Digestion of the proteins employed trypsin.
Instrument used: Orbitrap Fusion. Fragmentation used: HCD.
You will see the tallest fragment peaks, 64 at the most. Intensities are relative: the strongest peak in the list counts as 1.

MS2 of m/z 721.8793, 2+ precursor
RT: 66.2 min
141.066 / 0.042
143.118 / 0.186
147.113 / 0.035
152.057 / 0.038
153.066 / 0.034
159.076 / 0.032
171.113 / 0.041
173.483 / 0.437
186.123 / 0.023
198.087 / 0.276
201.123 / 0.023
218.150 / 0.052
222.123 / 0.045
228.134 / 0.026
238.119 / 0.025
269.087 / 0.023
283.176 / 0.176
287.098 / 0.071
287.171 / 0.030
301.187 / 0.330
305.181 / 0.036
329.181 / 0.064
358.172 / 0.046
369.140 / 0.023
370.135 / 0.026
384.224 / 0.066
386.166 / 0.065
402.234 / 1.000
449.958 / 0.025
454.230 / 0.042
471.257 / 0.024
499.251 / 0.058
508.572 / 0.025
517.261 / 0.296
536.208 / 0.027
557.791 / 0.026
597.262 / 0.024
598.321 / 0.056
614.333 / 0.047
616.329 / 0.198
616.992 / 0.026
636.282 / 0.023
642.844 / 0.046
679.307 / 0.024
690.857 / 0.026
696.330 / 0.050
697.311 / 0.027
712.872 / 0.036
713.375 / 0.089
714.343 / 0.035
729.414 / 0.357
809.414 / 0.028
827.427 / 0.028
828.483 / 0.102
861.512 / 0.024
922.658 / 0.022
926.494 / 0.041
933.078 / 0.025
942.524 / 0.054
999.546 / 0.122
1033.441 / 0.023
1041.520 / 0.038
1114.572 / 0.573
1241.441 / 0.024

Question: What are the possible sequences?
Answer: GTGIN[Deamidated]GNVLVDPSAK (confident, 99%)

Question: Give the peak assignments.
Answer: 402.234 [y4] | 1114.572 [y11] | 729.414 [y7] | 301.187 [a4] | 517.261 [y5] | 198.087 [b3-18] | 616.329 [y6] | 143.118 [internal-GI-28] | 999.546 [y10] | 828.483 [y8] | 287.098 [internal-N[Deamidated]GN] | 384.224 [y4-18] | 386.166 [internal-N[Deamidated]GNV] | 329.181 [b4] | 499.251 [y5-18] | 598.321 [y6-18] | 942.524 [y9] | 218.150 [y2] | 696.330 [b8-18] | 614.333 [y12^2] | 642.844 [y13^2] | 141.066 [b2-18] | 171.113 [internal-GI] | 926.494 [b10] | 1041.520 [b11] | 712.872 [precursor-18^2] | 305.181 [y3] | 147.113 [y1] | 714.343 [b8] | 159.076 [b2] | 287.171 [y3-18] | 827.427 [b9] | 809.414 [b9-18] | 697.311 [b8-17] | 557.791 [y11^2] | 597.262 [b7-18] | 201.123 [y2-17]

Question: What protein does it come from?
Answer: mannose-1-phosphate guanylyltransferase (CHLRE_16g672800v5, A8J3F9), residues 247 to 261.